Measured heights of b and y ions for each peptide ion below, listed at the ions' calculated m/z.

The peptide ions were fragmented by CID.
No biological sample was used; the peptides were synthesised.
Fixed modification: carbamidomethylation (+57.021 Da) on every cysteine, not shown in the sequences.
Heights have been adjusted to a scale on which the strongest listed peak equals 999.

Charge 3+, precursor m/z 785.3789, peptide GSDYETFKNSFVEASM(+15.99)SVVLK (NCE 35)
260.088	150	b3
346.704	20	y6(2+)
359.265	230	y3
390.220	40	y7(2+)
423.151	30	b4
458.334	190	y4
464.706	30	b8(2+)
490.260	140	y9(2+)
521.727	70	b9(2+)
539.794	230	y10(2+)
545.366	180	y5
552.194	100	b5
565.243	50	b10(2+)
613.328	70	y11(2+)
638.778	300	b11(2+)
653.241	130	b6
656.844	110	y12(2+)
688.312	310	b12(2+)
692.401	669	y6
713.866	90	y13(2+)
752.833	390	b13(2+)
777.913	50	y14(2+)
779.433	170	y7
800.310	90	b7
831.868	140	b15(2+)
850.470	549	y8
851.448	410	y15(2+)
901.971	120	y16(2+)
905.385	220	b16(2+)
928.405	110	b8
948.901	420	b17(2+)
966.493	50	y17(2+)
979.513	669	y9
998.436	460	b18(2+)
1042.448	60	b9
1047.970	659	b19(2+)
1078.581	380	y10
1104.512	999	b20(2+)
1105.538	370	y19(2+)
1129.480	50	b10
1149.054	20	y20(2+)
1225.650	30	y11
1276.548	140	b11
1375.616	100	b12
1504.659	30	b13
1575.696	10	b14

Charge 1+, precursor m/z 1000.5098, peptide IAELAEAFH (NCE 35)
303.145	30	y2
314.171	100	b3
374.182	240	y3
427.255	80	b4
498.292	120	b5
503.225	180	y4
574.262	220	y5
627.335	260	b6
687.346	430	y6
698.372	659	b7
816.389	200	y7
845.440	999	b8
887.426	30	y8

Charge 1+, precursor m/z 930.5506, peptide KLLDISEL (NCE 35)
348.177	20	y3
355.270	160	b3
461.261	20	y4
470.297	390	b4
576.288	20	y5
583.381	709	b5
670.413	310	b6
689.372	60	y6
799.456	999	b7
802.456	60	y7

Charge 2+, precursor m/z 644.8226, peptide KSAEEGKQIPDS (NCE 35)
318.130	450	y3
416.214	30	b4
431.214	60	y4
486.261	70	b9(2+)
534.788	80	b10(2+)
545.257	40	b5
559.272	10	y5
580.775	30	y11(2+)
592.301	390	b11(2+)
602.278	20	b6
730.373	70	b7
744.389	60	y7
858.432	40	b8
873.431	50	y8
971.516	999	b9
1002.474	20	y9
1073.511	40	y10
1160.543	110	y11

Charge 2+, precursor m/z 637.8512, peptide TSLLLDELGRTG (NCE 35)
302.171	90	b3
316.672	10	y6(2+)
333.188	190	y3
390.210	490	y4
415.255	180	b4
430.727	20	y8(2+)
487.269	20	y9(2+)
503.294	240	y5
528.339	210	b5
543.811	290	y10(2+)
549.811	999	b10(2+)
587.327	30	y11(2+)
600.335	749	b11(2+)
632.336	30	y6
643.366	20	b6
747.363	539	y7
772.409	130	b7
860.447	420	y8
885.493	250	b8
942.514	150	b9
973.531	160	y9
1086.615	50	y10
1098.615	549	b10

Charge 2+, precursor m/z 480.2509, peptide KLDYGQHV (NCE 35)
242.186	60	b2
255.145	120	y2
357.213	180	b3
359.661	10	y6(2+)
383.204	20	y3
416.203	10	y7(2+)
421.711	999	b7(2+)
440.225	110	y4
520.277	30	b4
577.298	30	b5
603.289	300	y5
705.357	190	b6
718.315	390	y6
831.400	370	y7
842.416	90	b7

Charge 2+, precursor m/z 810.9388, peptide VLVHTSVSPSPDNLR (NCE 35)
288.203	21	y2
312.228	21	b3
402.246	117	y3
412.237	11	b8(2+)
449.287	128	b4
492.759	21	y9(2+)
504.280	32	b10(2+)
517.273	21	y4
550.335	223	b5
586.799	11	y11(2+)
610.320	11	b12(2+)
614.326	106	y5
637.367	149	b6
655.328	478	y12(2+)
667.341	21	b13(2+)
701.358	64	y6
704.863	298	y13(2+)
723.883	42	b14(2+)
736.435	298	b7
761.405	96	y14(2+)
798.410	670	y7
823.467	159	b8
885.442	999	y8
920.520	21	b9
984.511	319	y9
1007.552	53	b10
1071.543	489	y10
1172.591	425	y11
1219.632	96	b12
1309.650	74	y12
1333.675	11	b13
1408.718	21	y13
1446.759	53	b14